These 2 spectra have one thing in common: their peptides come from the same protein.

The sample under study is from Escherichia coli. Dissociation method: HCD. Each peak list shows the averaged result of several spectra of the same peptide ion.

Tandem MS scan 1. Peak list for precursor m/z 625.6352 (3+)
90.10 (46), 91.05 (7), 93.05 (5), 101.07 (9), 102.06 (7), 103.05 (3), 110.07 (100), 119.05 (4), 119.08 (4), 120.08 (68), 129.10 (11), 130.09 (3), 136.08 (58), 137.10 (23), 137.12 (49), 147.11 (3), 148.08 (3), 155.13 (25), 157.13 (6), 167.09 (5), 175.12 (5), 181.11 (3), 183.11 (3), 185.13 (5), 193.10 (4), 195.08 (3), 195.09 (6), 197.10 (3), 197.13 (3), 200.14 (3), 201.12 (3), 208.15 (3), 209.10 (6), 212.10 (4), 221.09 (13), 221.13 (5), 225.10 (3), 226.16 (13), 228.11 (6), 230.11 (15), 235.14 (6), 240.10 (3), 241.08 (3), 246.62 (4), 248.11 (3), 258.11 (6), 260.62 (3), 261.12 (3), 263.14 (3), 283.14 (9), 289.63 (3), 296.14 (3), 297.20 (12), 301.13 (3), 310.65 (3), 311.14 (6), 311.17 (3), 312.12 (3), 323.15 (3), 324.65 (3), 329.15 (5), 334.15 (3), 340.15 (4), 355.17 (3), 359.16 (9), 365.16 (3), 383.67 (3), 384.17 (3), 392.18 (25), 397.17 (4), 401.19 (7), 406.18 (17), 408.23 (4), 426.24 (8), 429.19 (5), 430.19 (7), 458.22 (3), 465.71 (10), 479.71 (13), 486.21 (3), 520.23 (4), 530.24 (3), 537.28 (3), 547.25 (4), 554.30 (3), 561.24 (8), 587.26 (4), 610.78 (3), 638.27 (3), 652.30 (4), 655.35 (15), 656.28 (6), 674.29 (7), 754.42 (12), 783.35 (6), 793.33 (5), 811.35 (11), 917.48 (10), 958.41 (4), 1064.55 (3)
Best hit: YGAHGTSHFYVTQEAAK[Label:13C(6)15N(2)]
Confidence: 99%
Other contenders: none close
Marked peaks:
ion	m/z
immonium Q	101.07
immonium E	102.06
immonium H	110.07
immonium F	120.08
immonium Y	136.08
y1-H2O	137.12
y1	155.13
int(HG-CO)	167.09
int(AH-CO)	181.11
int(VT-H2O)	183.11
a2	193.10
int(HG)	195.09
int(SH-CO)	197.10
int(VT)	201.12
y2-H2O	208.15
int(AH)	209.10
int(TQ-H2O)	212.10
b2	221.09
int(SH)	225.10
y2	226.16
int(TQ)	230.11
int(YV-CO)	235.14
int(QE-H2O)	240.10
int(QE)	258.11
int(YV)	263.14
int(FY-CO)	283.14
int(HGT)	296.14
y3	297.20
int(FY)	311.14
int(GAHG)	323.15
int(QEA)	329.15
int(TQE)	359.16
b8-H2O(2+)	397.17
a4	401.19
b8(2+)	406.18
y4-H2O	408.23
y4	426.24
b4	429.19
int(TQEA)	430.19
int(VTQE)	458.22
b9(2+)	479.71
b5	486.21
y5-NH3	537.28
y5	554.30
b10(2+)	561.24
b6	587.26
b11(2+)	610.78
b12-H2O(2+)	652.30
y6	655.35
b7-H2O	656.28
b7	674.29
y7	754.42
a8	783.35
b8-H2O	793.33
b8	811.35
y8	917.48
b9	958.41
y9	1064.55

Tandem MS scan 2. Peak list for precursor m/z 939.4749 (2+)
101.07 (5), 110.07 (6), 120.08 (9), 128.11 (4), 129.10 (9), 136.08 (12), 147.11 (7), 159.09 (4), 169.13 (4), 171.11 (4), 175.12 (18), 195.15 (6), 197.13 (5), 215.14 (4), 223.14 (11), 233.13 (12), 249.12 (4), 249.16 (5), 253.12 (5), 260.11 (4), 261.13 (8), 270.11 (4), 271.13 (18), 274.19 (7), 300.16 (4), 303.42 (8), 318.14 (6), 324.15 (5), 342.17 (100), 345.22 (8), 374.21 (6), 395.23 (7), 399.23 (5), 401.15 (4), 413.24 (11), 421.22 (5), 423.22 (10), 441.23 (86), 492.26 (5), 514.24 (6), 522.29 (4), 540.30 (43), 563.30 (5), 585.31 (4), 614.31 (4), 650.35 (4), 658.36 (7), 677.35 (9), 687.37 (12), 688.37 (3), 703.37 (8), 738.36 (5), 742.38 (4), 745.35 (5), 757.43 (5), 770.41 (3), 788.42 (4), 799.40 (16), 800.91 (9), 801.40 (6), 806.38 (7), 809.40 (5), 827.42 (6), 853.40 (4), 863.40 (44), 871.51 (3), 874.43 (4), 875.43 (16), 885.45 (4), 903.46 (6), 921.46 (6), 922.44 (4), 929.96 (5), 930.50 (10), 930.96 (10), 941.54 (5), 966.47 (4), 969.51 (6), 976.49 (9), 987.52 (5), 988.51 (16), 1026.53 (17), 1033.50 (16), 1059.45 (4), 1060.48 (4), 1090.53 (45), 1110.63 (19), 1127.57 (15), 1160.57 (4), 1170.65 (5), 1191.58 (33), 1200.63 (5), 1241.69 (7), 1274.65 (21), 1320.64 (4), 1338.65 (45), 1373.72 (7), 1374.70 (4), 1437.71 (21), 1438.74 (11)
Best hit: [Acetyl]-LDAVVFTGGIGENAAM[Oxidation]VR
Confidence: 99%
Other contenders: none close
Marked peaks:
ion	m/z
immonium F	120.08
a1	128.11
int(AV)	171.11
y1	175.12
int(FT)	249.12
b2-H2O	253.12
b2	271.13
y2	274.19
int(IGE)	300.16
int(AM[Oxidation]V)	318.14
b3-H2O	324.15
b3	342.17
a4	413.24
y3	421.22
b4-H2O	423.22
b4	441.23
y4	492.26
b5-H2O	522.29
b5	540.30
y5	563.30
y6	677.35
b6	687.37
b6 13C	688.37
y7-CH4SO	742.38
b7-H2O	770.41
b7	788.42
y8-CH4SO	799.40
y7	806.38
y8	863.40
precursor-NH3(2+)	930.96
y10-CH4SO	969.51
y9	976.49
y11-CH4SO	1026.53
y10	1033.50
y11	1090.53
y12-CH4SO	1127.57
y12	1191.58
y13-CH4SO	1274.65
y13-H2O	1320.64
y13	1338.65
y14-CH4SO	1373.72
y14-CH4SO 13C	1374.70
y14	1437.71
y14 13C	1438.74

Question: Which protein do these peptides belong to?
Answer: Acetate kinase (ackA, P0A6A3).

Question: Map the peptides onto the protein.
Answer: YGAHGTSHFYVTQEAAK (179-195), LDAVVFTGGIGENAAMVR (325-342).

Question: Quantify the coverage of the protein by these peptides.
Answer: Coverage 9% (35/400 residues).